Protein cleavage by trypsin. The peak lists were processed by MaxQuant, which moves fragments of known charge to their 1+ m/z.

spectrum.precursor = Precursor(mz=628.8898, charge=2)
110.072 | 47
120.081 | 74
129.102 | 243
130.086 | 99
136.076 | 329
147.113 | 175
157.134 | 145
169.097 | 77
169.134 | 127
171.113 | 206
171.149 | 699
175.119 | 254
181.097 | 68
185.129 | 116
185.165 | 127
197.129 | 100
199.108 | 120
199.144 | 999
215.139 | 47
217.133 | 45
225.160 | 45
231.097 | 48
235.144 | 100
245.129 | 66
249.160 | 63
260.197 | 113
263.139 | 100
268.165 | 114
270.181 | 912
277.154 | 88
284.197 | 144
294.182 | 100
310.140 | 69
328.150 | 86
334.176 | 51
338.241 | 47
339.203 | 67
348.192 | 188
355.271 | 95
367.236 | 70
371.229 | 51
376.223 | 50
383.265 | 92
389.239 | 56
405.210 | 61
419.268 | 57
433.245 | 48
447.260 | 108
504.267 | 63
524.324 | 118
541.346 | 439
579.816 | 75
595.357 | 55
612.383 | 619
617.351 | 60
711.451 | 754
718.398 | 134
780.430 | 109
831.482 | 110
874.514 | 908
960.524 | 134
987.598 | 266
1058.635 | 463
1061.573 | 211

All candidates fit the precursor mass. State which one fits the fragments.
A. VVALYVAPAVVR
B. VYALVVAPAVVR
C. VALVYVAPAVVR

A: VVALYVAPAVVR. b and y ions with a match: 10 for A, 7 for B and 8 for C.

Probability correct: 99%
Peak annotations:
- Y immonium, 136.076
- internal AL-CO, 157.134
- internal AP, 169.097
- internal VA, 171.113
- a2+, 171.149
- y1+, 175.119
- internal AL, 185.129
- b2+, 199.144
- internal YV-CO, 235.144
- internal LY-CO, 249.160
- internal YV, 263.139
- internal VAP, 268.165
- b3+, 270.181
- internal LY, 277.154
- internal VAL, 284.197
- internal YVA, 334.176
- internal VAPA, 339.203
- internal ALY, 348.192
- a4+, 355.271
- internal PAVV, 367.236
- internal LYV, 376.223
- b4+, 383.265
- internal VALY, 447.260
- y5-NH3+, 524.324
- y5+, 541.346
- y6-NH3+, 595.357
- y6+, 612.383
- y7+, 711.451
- y8+, 874.514
- y9+, 987.598
- y10+, 1058.635